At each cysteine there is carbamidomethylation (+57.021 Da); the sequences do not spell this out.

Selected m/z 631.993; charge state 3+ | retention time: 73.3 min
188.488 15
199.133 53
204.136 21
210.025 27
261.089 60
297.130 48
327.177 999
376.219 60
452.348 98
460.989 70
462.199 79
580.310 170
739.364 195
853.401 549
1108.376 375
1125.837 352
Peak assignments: y2 = 204.136; y4 = 376.219; y6 = 580.310; y9 = 853.401
Candidate: AALDLLMEAIDSAGFTAGK - toss-up
Measured neutral mass: 1892.957 Da

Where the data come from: Sample from Clavibacter nebraskensis NCPPB 2581. Cleavage enzyme: trypsin. Acquisition instrument: Q Exactive.